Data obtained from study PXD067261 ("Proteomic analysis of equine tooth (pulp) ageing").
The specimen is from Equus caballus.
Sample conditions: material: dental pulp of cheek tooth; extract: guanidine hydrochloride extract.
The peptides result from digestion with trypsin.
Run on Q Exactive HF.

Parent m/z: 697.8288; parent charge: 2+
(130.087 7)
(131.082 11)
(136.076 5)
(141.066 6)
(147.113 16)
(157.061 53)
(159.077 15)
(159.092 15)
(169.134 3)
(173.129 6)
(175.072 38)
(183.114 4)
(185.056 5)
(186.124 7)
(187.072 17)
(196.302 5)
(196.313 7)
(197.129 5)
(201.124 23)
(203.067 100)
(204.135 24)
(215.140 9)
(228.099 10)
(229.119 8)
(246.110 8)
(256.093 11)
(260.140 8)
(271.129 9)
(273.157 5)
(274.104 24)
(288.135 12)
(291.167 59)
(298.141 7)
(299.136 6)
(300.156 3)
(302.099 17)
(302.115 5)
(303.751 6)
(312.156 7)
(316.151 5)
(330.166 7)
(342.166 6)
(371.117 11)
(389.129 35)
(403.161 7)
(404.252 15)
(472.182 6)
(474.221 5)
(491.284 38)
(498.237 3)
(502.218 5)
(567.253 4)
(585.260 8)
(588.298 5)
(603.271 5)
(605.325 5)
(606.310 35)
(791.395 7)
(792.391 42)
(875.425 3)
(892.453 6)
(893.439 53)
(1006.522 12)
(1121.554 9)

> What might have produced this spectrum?
SDADLTWN(+0.98)SLSGK, probability 99%

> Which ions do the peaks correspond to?
mz,ion
130.087,y1-17
147.113,y1
159.077,int(DA-28)
159.092,imm. W
173.129,int(SL-28)
175.072,a2
183.114,int(SL-18)
185.056,b2-18
186.124,y2-18
187.072,int(DA)
197.129,int(LT-18)
201.124,int(SL)
203.067,b2
204.135,y2
215.140,int(LT)
229.119,int(DL)
246.110,a3
256.093,b3-18
260.140,int(TW-28)
273.157,y3-18
274.104,b3
288.135,int(TW)
291.167,y3
298.141,int(N(+0.98)SL-18)
300.156,int(ADL)
302.099,int(DAD)
302.115,int(WN(+0.98))
312.156,int(DLT-18)
316.151,int(N(+0.98)SL)
330.166,int(DLT)
371.117,b4-18
389.129,b4
403.161,int(TWN(+0.98))
404.252,y4
474.221,a5
491.284,y5
502.218,b5
588.298,y6-18
606.310,y6
792.391,y7
875.425,y8-18
893.439,y8
1006.522,y9
1121.554,y10

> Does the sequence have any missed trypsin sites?
Zero missed sites.

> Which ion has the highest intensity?
The peak at m/z 203.067 is b2: the first 2 residues (SD), charge 1+.

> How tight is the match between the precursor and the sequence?
With a calculated m/z of 697.8253, the error comes to +4.9 ppm.